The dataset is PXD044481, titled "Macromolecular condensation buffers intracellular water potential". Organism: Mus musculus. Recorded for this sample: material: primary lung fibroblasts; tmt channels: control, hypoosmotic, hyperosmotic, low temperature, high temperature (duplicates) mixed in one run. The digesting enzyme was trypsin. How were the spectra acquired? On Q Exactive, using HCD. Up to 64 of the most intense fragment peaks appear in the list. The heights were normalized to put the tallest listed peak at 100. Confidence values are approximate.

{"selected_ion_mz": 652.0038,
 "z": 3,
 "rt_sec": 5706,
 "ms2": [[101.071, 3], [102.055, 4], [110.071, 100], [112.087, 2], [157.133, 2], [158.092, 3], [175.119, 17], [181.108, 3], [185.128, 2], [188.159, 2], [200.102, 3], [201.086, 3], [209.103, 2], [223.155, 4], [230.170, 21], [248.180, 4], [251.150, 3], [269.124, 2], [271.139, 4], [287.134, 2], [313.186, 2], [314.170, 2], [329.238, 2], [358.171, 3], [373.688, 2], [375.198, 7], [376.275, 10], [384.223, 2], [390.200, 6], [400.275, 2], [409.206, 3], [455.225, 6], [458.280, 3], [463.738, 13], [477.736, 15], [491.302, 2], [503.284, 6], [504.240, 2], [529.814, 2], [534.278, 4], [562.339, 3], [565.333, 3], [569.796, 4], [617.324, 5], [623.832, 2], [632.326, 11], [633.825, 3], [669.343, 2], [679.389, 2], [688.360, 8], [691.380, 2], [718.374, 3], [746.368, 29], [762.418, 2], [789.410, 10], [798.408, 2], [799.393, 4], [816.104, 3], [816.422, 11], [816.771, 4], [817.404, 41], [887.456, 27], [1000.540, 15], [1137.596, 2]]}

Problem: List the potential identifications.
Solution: (+229.16)-C(+57.02)LENAHLAQALEAER [confident, 99%]

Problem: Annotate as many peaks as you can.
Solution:
mz,ion
101.071,imm. Q
102.055,imm. E
110.071,imm. H
112.087,imm. R-17
157.133,internal LA-28
158.092,y1-17
175.119,y1
181.108,internal AH-28
185.128,internal LA
200.102,internal AQ
201.086,internal EA
209.103,internal AH
223.155,internal HL-28
230.170,tag ion
251.150,internal HL
271.139,internal AQA
287.134,y2-17
313.186,internal LAQ
314.170,internal ALE
358.171,y3-17
375.198,y3
384.223,internal LAQA
390.200,b1
477.736,b6^2+
503.284,b2
504.240,y4
534.278,b7^2+
569.796,b8^2+
617.324,y5
632.326,b3
633.825,b9^2+
669.343,b10^2+
688.360,y6
718.374,a4
746.368,b4
789.410,a5
798.408,y7-18
799.393,b5-18
816.422,y7
817.404,b5
887.456,y8
1000.540,y9
1137.596,y10